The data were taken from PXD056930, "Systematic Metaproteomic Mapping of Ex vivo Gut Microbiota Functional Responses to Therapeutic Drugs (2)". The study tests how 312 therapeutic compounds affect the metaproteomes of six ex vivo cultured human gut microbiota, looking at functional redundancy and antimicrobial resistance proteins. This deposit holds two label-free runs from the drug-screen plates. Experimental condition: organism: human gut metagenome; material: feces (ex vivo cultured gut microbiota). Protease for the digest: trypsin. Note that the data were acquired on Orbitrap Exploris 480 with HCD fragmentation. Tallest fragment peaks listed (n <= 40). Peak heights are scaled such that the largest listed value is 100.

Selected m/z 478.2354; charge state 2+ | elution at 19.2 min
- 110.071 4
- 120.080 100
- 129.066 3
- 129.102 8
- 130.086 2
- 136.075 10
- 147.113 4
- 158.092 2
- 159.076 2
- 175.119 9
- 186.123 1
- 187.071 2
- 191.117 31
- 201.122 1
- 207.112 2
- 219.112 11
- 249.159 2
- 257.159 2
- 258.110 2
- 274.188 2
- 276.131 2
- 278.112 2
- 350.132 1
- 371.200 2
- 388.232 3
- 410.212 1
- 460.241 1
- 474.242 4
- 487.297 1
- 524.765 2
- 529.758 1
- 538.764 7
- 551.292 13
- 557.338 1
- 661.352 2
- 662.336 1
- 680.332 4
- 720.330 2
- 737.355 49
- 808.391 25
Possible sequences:
- FAGEYNVR (99%)
Calculated monoisotopic mass: 954.4559 Da
Explained intensity: 85%
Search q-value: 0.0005
Measured neutral mass: 954.456 Da
Explained peaks: 120.080 = imm F | 737.355 = y6 | 191.117 = a2 | 808.391 = y7 | 551.292 = y4 | 219.112 = b2 | 136.075 = imm Y | 175.119 = y1 | 680.332 = y5 | 129.066 = int. AG | 388.232 = y3 | 159.076 = int. GE-CO | 187.071 = int. GE | 276.131 = b3 | 371.200 = y3-NH3 | 278.112 = int. YN | 720.330 = y6-NH3 | 274.188 = y2 | 257.159 = y2-NH3 | 158.092 = y1-NH3 | 350.132 = int. GEY